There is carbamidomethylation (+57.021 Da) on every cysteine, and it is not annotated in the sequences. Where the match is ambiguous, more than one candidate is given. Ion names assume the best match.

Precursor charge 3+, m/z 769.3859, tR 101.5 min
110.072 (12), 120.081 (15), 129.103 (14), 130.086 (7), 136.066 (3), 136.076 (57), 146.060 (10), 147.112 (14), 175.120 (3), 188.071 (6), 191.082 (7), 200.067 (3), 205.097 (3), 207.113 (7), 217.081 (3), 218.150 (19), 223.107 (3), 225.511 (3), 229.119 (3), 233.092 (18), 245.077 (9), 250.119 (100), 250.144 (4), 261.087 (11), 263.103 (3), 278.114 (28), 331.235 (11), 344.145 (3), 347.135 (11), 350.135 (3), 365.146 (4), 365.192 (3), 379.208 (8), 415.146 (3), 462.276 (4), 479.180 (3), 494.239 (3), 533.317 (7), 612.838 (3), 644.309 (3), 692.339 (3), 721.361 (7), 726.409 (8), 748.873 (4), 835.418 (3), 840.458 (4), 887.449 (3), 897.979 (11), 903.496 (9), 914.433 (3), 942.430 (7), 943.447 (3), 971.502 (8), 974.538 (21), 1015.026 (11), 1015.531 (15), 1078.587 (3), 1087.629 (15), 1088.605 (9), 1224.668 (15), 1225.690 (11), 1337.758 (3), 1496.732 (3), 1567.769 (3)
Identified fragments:
| m/z | ion |
|---|---|
| 147.112 | y1 +K |
| 218.150 | y2 +A |
| 331.235 | y3 +I |
| 462.276 | y4 +M |
| 533.317 | y5 +A |
| 903.496 | y8 +EQL |
| 974.538 | y9 +A |
| 1087.629 | y10 +I |
| 1224.668 | y11 +H |
| 612.838 | y11^2 |
| 1337.758 | y12 +L |
| 726.409 | y13^2 +N |
| 840.458 | y15^2 +EV |
| 897.979 | y16^2 +D |
| 971.502 | y17^2 +F |
| 1015.026 | y18^2 +S |
| 278.114 | b2 +NY |
| 365.146 | b3 +S |
| 129.103 | y1-18 |
| 130.086 | y1-17 |
| 261.087 | b2-17 |
| 347.135 | b3-18 |
| 914.433 | b16-17^2 |
| 250.119 | a2 |
| 217.081 | DE-28 internal |
| 229.119 | EV internal |
| 245.077 | DE internal |
| 263.103 | FD internal |
| 344.145 | DEV internal |
| 350.135 | SFD internal |
| 365.192 | NLH internal |
| 479.180 | SFDE internal |
| 110.072 | immonium H |
| 120.081 | immonium F |
| 136.076 | immonium Y |
| 1015.531 | y18^2+i |
Rank 1: NYSFDEVNLHIAEQLAMIAK
Confidence: firm
Share of listed intensity explained: 76%; Bonds covered: 15 of 19; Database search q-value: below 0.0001; Source protein: NAD-dependent epimerase/dehydratase domain-containing protein (LOC101245288, A0A3Q7I365); Protein's organism: Solanum lycopersicum; Observed mass: 2305.136 Da; Order not shown by the fragments: N1-Y2, E6-V7, E13-L15

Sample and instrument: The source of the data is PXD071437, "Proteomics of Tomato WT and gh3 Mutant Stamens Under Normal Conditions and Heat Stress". Source organism: Solanum lycopersicum. Protein cleavage by trypsin. The measurements were made on Q Exactive.